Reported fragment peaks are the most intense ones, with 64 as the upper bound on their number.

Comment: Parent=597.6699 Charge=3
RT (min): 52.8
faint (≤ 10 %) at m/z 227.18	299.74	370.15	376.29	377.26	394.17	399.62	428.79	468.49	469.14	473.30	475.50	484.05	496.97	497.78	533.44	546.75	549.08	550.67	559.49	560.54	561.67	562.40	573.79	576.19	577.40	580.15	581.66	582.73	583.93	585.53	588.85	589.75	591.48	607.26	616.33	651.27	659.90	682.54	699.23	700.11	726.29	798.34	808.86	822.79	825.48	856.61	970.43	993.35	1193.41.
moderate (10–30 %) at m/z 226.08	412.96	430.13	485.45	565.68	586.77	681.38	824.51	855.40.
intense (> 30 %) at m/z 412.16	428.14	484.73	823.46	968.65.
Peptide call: (+229.16)-APATEVGLPQPAPSAR [0.99]
Mods: a TMT 6/10/11-plex tag on the N-terminus
Chemical formula: C76[13C]4H132N21[15N]O24
Calculated mass: 1789.9889 Da
Organism: Mus musculus
Identified fragments: 299.74: y6++, 370.15: a2, 412.16: y8++, 428.14: b7++, 430.13: y4, 469.14: b3, 484.73: b8++, 533.44: b9++, 681.38: b12++ or b5-H2O, 699.23: b5, 726.29: y7, 798.34: b6, 823.46: y8, 824.51: y8 isotope, 855.40: b7, 968.65: b8, 993.35: y10

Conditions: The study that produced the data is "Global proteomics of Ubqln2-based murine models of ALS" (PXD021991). The study's record names Homo sapiens and Mus musculus. Recorded for this sample: material: hippocampus; tmt channels: Ubqln2 knockout and wild type littermates mixed; method: TMT10-plex SPS-MS3, Orbitrap Fusion; fraction: 1. Proteolysis was carried out with trypsin. Which fragmentation method? CID. Fragment tolerance: 0.5 m/z.